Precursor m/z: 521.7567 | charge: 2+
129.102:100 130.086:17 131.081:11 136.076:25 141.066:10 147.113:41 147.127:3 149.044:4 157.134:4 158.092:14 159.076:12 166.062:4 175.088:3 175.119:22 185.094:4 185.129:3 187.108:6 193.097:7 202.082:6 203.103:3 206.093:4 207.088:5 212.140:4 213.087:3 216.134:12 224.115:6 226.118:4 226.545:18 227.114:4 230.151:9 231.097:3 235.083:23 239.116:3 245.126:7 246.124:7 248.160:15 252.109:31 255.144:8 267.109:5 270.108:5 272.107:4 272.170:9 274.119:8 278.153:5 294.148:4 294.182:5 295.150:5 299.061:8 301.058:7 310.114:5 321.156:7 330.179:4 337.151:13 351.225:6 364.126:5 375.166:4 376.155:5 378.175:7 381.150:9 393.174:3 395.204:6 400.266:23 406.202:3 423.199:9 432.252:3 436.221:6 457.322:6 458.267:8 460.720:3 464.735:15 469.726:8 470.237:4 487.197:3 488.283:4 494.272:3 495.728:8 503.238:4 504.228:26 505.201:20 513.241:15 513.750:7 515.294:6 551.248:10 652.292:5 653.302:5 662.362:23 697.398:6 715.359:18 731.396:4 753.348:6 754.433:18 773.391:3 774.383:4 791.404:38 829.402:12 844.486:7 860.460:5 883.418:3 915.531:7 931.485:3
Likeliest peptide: NHEFDKPR - 99%
Modifications: none; Precursor mass error: -0.3 ppm; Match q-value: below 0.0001; From protein: 5'-nucleotidase/2',3'-cyclic phosphodiesterase-like hydrolase (Ferpe_0915, H9UBY3); Location: 103-110; Taxon: Fervidobacterium pennivorans; Cleavage: one end was not made by the enzyme
Marked peaks: 158.092 y1-NH3, 175.119 y1, 224.115 a2, 235.083 b2-NH3, 252.109 b2, 255.144 y2-NH3, 272.170 y2, 364.126 b3-NH3, 381.150 b3, 400.266 y3, 464.735 y7²⁺, 513.241 precursor-NH3²⁺, 515.294 y4, 662.362 y5, 773.391 y6-H2O, 774.383 y6-NH3, 791.404 y6

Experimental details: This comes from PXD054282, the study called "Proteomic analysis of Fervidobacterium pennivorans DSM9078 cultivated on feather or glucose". Sample source (organism): Fervidobacterium pennivorans DSM 9078. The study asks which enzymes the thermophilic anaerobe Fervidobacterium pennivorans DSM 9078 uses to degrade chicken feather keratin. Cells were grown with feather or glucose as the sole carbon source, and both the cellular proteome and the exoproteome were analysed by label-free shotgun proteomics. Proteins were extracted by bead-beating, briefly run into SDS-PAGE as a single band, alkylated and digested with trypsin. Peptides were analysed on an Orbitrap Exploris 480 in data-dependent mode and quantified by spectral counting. Sample conditions: strain: DSM 9078; genome: CP003260. Digestion enzyme: trypsin. These spectra were measured on Orbitrap Exploris 480.